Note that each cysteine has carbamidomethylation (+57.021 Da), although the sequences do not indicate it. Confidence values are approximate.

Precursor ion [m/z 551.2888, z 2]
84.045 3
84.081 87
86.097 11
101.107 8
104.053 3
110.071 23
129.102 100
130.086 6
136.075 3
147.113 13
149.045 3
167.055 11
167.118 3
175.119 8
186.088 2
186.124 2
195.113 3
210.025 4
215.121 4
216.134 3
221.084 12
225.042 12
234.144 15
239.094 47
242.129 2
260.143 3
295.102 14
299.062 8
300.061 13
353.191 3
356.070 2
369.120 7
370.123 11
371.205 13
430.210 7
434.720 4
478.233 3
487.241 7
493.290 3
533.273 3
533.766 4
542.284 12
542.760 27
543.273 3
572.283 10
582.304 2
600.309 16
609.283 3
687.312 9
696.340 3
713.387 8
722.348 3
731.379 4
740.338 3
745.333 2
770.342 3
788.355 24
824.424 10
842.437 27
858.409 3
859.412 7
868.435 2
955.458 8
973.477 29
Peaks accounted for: 147.113 -> y1 +K; 234.144 -> y2 +S; 371.205 -> y3 +H; 600.309 -> y5 +TQ; 713.387 -> y6 +I; 842.437 -> y7 +E; 973.477 -> y8 +M; 487.241 -> y8 2+; 260.143 -> b2 +KM; 731.379 -> b6; 868.435 -> b7 +H; 434.720 -> b7 2+; 955.458 -> b8 +S; 478.233 -> b8 2+; 129.102 -> y1-H2O; 130.086 -> y1-NH3; 216.134 -> y2-H2O; 353.191 -> y3-H2O; 582.304 -> y5-H2O; 824.424 -> y7-H2O; 242.129 -> b2-H2O; 101.107 -> a1; 542.284 -> p-H2O 2+; 84.045 -> immonium E-H2O; 84.081 -> immonium K-NH3; 86.097 -> immonium L/I; 104.053 -> immonium M; 110.071 -> immonium H
Assignment: KMEITQHSK - 99%
Modified residues: none | Calculated monoisotopic mass: 1100.5648 Da | Precursor mass error: -1.6 ppm | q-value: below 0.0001 | From protein: Large ribosomal subunit protein eL43 (RpL37A, Q9VMU4) | Residues: 28-36 | Species: Drosophila melanogaster | Neutral mass: 1100.563 Da | Residues the ladder does not order: T5-Q6

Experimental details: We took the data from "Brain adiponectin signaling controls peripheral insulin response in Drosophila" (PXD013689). Sample from Drosophila melanogaster. Experimental condition: material: whole larvae lysate; extract: anti-Myc immunoprecipitation. Digestion was done with trypsin. Tandem mass spectra were obtained on Q Exactive.